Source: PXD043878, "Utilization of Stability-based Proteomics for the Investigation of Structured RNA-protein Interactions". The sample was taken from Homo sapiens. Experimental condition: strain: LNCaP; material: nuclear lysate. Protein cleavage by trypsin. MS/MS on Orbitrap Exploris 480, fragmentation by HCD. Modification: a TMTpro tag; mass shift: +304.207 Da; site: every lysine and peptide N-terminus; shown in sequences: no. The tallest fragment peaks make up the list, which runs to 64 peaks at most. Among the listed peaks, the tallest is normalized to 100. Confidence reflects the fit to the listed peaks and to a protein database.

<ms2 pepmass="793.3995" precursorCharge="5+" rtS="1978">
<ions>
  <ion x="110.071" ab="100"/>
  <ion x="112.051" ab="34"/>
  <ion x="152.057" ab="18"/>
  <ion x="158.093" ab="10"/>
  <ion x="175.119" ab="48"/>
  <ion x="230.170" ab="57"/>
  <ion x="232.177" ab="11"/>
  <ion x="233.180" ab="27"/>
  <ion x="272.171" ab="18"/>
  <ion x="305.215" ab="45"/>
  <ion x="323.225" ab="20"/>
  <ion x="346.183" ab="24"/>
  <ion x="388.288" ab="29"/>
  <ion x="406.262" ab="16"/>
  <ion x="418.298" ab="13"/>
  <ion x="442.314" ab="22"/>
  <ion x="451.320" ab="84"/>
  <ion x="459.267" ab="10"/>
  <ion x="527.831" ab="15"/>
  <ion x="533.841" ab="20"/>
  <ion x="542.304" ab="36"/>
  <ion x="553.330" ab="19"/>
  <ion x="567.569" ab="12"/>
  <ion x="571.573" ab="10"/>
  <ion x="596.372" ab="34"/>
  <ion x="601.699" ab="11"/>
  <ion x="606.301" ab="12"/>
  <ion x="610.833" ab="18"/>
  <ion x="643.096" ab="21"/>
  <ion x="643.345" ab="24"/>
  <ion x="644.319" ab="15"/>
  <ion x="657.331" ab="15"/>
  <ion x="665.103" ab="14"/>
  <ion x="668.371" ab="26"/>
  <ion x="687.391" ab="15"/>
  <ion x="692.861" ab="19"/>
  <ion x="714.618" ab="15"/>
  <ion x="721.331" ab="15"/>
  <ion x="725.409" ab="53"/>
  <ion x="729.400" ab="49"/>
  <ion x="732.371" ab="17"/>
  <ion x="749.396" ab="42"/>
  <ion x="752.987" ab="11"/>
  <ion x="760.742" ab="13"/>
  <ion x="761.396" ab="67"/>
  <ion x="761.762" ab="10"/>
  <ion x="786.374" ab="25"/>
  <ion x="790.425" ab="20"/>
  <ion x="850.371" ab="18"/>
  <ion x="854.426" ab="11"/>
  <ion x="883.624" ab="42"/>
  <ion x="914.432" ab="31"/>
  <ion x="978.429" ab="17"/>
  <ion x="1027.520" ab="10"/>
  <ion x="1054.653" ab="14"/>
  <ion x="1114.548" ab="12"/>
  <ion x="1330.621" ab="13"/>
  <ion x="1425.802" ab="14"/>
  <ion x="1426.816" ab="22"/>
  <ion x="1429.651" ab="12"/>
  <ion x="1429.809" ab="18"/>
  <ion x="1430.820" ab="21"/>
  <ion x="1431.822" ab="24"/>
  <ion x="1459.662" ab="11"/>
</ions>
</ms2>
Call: KLTDTSKDEENHEESESLQEDM(ox)LGNR
Estimated confidence: very likely, 85%
Modifications: oxidation on M22 | Formula: C145[13C]21H271N39[15N]6O63S | Share of listed intensity explained: 35% | Backbone bonds with an ion: 10 of 25 | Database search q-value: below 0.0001 | Protein's organism: Homo sapiens | Residues the ladder does not order: K1-D4, T5-E10, H12-L18, G24-N25
Ions assigned:
y1+ 175.119
y3+ 346.183
y4+ 459.267
y5+ 606.301
y6+ 721.331
y7+ 850.371
y8+ 978.429
b4++ 533.841
b10+++ 687.391
b11+++ 725.409
y1-NH3+ 158.093
y5-CH4SO+ 542.304
y6-CH4SO+ 657.331
y7-CH4SO+ 786.374
y8-CH4SO+ 914.432
y9-CH4SO+ 1027.520
y10-CH4SO+ 1114.548
y12-CH4SO+ 1330.621
y13-CH4SO+ 1459.662
H immonium 110.071
intact tag 305.215